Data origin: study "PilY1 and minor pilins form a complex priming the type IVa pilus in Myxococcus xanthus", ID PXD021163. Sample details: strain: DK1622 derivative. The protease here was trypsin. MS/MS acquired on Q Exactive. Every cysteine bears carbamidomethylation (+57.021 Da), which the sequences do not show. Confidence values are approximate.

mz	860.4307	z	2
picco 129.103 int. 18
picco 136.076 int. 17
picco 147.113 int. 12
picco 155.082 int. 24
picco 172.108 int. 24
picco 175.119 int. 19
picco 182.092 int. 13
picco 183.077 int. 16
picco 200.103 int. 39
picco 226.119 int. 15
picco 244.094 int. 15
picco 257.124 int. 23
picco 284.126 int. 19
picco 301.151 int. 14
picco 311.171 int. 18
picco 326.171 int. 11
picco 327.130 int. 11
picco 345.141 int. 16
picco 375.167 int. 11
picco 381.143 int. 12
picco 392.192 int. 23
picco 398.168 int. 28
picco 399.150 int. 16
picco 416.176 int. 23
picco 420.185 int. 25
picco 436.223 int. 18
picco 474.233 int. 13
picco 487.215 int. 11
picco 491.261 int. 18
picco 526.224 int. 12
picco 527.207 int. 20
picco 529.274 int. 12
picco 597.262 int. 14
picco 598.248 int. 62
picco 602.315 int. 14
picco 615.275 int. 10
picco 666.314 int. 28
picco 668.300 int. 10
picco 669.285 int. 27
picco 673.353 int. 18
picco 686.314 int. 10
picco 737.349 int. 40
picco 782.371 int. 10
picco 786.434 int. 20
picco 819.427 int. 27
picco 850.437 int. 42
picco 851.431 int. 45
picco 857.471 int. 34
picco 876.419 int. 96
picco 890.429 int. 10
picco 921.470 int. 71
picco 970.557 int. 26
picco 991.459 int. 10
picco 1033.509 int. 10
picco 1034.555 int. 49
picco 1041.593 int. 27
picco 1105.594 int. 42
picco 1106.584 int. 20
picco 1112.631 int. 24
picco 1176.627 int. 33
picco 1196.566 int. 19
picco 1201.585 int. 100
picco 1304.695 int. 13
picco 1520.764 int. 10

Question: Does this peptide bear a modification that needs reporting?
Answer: Yes - oxidation on M14.

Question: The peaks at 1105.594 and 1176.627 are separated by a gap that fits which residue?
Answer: Delta = 71.033; match: alanine (A) (residue mass 71.037).

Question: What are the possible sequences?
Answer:
1. QATDQAALALATEM(+15.99)AAK: confident

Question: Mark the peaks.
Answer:
y1	147.11
y4	436.22
y6	666.31
y7	737.35
y8	850.44
y9	921.47
y10	1034.56
y11	1105.59
y12	1176.63
y13	1304.70
y15	1520.76
b2	200.10
b3	301.15
b4	416.18
b6	615.28
b7	686.31
y1-H2O	129.10
y6-CH4SO	602.32
y7-CH4SO	673.35
y8-CH4SO	786.43
y9-CH4SO	857.47
y10-CH4SO	970.56
y11-CH4SO	1041.59
y12-CH4SO	1112.63
b2-H2O	182.09
b2-NH3	183.08
b3-NH3	284.13
b4-H2O	398.17
b4-NH3	399.15
b5-H2O	526.22
b5-NH3	527.21
b6-H2O	597.26
b6-NH3	598.25
b7-H2O	668.30
b7-NH3	669.29
b8-NH3	782.37
a2	172.11
prec-H2O 2+	851.43
int DQ	244.09
int TDQ-H2O	327.13
int TDQ	345.14
Probable co-eluting peptide: AGGAYVPLDPSYPQER [z=2] - y1 175.12, b4 257.12, b5 420.19, y4 529.27, y7 876.42, y10 1201.59